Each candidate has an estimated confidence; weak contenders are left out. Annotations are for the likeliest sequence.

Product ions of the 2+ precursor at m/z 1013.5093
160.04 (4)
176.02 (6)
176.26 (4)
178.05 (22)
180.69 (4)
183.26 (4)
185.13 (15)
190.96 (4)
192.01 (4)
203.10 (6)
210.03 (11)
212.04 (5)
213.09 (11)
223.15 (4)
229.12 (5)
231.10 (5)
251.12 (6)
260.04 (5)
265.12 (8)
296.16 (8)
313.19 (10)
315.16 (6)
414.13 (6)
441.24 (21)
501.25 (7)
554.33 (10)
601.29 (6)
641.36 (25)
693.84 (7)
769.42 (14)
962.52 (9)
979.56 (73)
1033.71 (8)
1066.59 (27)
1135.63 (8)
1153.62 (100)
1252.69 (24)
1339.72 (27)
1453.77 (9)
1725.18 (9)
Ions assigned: 185.13 y1 +R[Label:13C(6)15N(4)], 313.19 y2 +Q, 441.24 y3 +Q, 554.33 y4 +L, 641.36 y5 +S, 769.42 y6 +Q, 979.56 y8 +PL, 1066.59 y9 +S, 1153.62 y10 +S, 1252.69 y11 +V, 1339.72 y12 +S, 1453.77 y13 +N, 231.10 b2 +ET, 296.16 y2-NH3, 962.52 y8-NH3, 213.09 b2-H2O, 203.10 a2, 229.12 ID internal
Top hit: ETIDNNSVSSPLQSLQQR[Label:13C(6)15N(4)], probability 0.99
Modifications: a heavy SILAC label on R18
Formula: C76[13C]6H138N22[15N]4O33
Error: +1.9 ppm
Explained intensity: 73%
Cleavages seen: 13 of 17
Protein: Eukaryotic translation initiation factor 3 subunit E (EIF3E, P60228)
Location: 194-211
Order not fixed by the main ion series: E1-T2, I3-N5, P11-L12

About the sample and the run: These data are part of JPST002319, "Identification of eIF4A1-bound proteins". Taxonomy: Homo sapiens. Experimental condition: strain: HEK293; material: cells; extract: streptavidin pulldown; silac mix: light naive cells vs heavy SBP-tagged eIF4A1-expressing cells. Digestion was done with trypsin. The instrument used was Q Exactive.